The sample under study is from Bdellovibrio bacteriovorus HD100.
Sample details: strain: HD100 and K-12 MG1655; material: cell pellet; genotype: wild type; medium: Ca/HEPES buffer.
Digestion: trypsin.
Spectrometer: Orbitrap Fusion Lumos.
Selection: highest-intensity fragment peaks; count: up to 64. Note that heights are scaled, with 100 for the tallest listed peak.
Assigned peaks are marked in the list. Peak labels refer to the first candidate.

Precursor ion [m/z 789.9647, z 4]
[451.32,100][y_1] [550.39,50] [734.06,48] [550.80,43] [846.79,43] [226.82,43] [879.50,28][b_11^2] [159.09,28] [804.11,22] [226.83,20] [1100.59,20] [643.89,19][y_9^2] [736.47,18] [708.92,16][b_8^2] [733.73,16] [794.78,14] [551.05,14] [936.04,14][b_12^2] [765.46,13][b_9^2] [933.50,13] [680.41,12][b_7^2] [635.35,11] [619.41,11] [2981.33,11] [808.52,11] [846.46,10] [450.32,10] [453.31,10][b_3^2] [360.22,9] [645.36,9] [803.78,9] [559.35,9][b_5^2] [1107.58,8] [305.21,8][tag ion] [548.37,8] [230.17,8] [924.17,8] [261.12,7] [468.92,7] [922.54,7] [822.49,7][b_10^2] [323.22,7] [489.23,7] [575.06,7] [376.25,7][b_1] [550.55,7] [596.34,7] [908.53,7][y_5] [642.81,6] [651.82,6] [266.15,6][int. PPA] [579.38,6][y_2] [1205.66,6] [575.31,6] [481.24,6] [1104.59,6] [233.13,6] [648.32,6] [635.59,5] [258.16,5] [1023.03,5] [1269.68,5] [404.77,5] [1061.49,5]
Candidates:
  [+304.2071]-APK[+304.2071]PDIEGINNIPPAISIEQK[+304.2071] - 99%
Modifications: a TMTpro tag on the N-terminus, a TMTpro tag on K3 and a TMTpro tag on K21; Elemental formula: C124[13C]21H241N29[15N]6O41; Calculated monoisotopic mass: 3155.8376 Da; Bond coverage: 12 of 20; Protein match: UvrABC system protein A (uvrA, Q6MRC9); Residues: 68-88